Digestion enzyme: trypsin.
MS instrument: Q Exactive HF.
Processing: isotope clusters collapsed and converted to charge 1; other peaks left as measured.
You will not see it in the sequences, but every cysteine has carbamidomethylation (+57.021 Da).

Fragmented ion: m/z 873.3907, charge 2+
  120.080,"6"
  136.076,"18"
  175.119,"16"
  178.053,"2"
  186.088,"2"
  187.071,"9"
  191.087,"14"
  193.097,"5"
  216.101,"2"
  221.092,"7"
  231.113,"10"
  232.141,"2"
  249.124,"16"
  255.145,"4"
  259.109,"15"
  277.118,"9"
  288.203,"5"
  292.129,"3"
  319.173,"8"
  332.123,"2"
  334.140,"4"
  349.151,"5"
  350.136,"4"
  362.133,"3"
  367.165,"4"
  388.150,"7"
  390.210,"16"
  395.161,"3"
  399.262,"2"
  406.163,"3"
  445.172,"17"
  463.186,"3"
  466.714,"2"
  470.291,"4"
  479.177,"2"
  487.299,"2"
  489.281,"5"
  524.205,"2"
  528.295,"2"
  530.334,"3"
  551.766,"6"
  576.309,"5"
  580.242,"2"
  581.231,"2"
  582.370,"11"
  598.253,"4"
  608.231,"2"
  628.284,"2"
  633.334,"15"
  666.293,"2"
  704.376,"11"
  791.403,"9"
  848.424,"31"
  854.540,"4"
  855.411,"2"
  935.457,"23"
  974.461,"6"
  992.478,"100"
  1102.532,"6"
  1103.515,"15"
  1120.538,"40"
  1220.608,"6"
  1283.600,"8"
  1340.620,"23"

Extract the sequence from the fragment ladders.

Precursor at m/z 873.3907 and 2+, hence neutral mass 1744.767 Da.

The y series is read from the C-terminus and starts from water plus a proton (19.018):
y1 175.119: +156.101 = R
y2 232.141: +57.022 = G
y3 319.173: +87.032 = S
y4 390.210: +71.037 = A
y5 489.281: +99.071 = V
y6 576.309: +87.028 = S
y7 633.334: +57.025 = G
y8 704.376: +71.042 = A
y9 791.403: +87.027 = S
y10 848.424: +57.021 = G
y11 935.457: +87.033 = S
y12 992.478: +57.021 = G
y13 1120.538: +128.060 = Q
y14 1283.600: +163.062 = Y
y15 1340.620: +57.020 = G
What is left from the last y ion to MH+: 405.15 = residues left unassigned

From a start of one proton (1.007), the b ions read from the N-terminal end:
b2 277.118: +276.111 = a gap consistent with E + F
b3 406.163: +129.045 = E
b4 463.186: +57.023 = G

Reading, N- to C-terminus: {276.111}EGYQGSGSAGSVASGR (unresolved stretches are given as masses).

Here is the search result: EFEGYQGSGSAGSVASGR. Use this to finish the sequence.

- EF: calculated 276.111, observed 276.111
The peptide's calculated mass is 1744.765 Da.

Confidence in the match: 0.99
Identified fragments: imm(F) = 120.080 | imm(Y) = 136.076 | y1 = 175.119 | internal QG = 186.088 | internal EG = 187.071 | internal GY-28 = 193.097 | internal GSA = 216.101 | internal GY = 221.092 | y2 = 232.141 | a2 = 249.124 | b2-18 = 259.109 | b2 = 277.118 | internal YQ = 292.129 | y3 = 319.173 | internal EGY-18 = 332.123 | internal FEG = 334.140 | internal GYQ = 349.151 | internal EGY = 350.136 | b3-18 = 388.150 | y4 = 390.210 | b3 = 406.163 | b4-18 = 445.172 | b4 = 463.186 | y5 = 489.281 | y13-18(2+) = 551.766 | y6 = 576.309 | b5-18 = 608.231 | y7 = 633.334 | y8 = 704.376 | y9 = 791.403 | y10 = 848.424 | y11 = 935.457 | y12-18 = 974.461 | y12 = 992.478 | y13-18 = 1102.532 | y13-17 = 1103.515 | y13 = 1120.538 | y14 = 1283.600 | y15 = 1340.620